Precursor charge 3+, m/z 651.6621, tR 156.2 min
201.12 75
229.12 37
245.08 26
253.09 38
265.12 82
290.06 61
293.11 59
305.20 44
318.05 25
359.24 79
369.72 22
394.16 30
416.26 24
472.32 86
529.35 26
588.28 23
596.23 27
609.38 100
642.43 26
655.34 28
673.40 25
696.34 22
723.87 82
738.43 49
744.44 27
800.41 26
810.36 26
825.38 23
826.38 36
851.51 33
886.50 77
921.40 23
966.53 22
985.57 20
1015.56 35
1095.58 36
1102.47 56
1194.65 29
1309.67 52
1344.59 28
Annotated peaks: y3 = 359.24, y4 = 472.32, y5 = 609.38, y5 2+ = 305.20, y6 = 738.43, y6 2+ = 369.72, y7 = 851.51, y8 = 966.53, y9 = 1095.58, y10 = 1194.65, y11 = 1309.67, y11 2+ = 655.34, y12 2+ = 723.87, b2 = 293.11, b3 = 394.16, b9 = 1102.47, b11 = 1344.59, a2 = 265.12, int(VE-CO) = 201.12, int(VE) = 229.12, int(ED) = 245.08, int(HD) = 253.09
Putative peptide: YETLHDVEDIEHILAR
Reliability: 0.99
PTMs: none
Explained intensity: 66%
Protein: Acetolactate synthase (ilvB, Q8KER5)
Protein positions: 38-53
Neutral mass: 1951.964 Da
Order not shown by the fragments: Y1-E2, L14-R16

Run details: Material from Chlorobaculum tepidum TLS was analysed. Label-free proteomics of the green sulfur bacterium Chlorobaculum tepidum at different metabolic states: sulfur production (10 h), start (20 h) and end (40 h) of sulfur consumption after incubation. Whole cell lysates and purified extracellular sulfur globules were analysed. Proteolysis: trypsin. The data were collected using HCD fragmentation.